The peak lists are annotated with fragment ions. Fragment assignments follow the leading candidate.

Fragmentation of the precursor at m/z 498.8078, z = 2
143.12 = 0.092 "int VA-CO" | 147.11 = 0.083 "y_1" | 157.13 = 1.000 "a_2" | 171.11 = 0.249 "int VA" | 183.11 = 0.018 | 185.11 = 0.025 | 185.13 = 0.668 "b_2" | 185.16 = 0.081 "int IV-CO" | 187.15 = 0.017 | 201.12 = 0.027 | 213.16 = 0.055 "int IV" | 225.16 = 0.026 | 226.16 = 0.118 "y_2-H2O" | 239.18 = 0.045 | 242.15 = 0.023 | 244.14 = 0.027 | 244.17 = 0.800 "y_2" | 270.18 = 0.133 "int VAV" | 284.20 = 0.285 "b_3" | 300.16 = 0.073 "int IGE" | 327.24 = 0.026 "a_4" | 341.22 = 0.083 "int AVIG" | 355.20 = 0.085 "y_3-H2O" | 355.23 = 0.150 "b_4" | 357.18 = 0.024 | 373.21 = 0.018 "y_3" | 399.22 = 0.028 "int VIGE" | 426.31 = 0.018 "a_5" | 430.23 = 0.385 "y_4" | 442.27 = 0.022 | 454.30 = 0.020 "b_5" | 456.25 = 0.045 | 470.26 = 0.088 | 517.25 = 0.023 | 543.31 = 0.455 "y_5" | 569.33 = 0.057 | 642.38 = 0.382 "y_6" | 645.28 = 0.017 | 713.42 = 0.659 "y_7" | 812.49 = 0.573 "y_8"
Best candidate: AIVAVIGEPK
Estimated probability: 99%
Precursor error: -0.5 ppm
Matched intensity: 93%
Cleavages seen: 8 of 9
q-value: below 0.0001
From protein: Lipoprotein (B9G79_17985, A0A1Z3NCY2)
Position in protein: 40-49
Taxon: Bdellovibrio bacteriovorus
Precursor neutral mass: 995.601 Da

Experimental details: Sample conditions: organism: Bdellovibrio bacteriovorus; material: cells; extract: whole cell extract; method: Q Exactive, HCD, 120 min gradient. The protease here was trypsin. The technique used to fragment the peptides was HCD.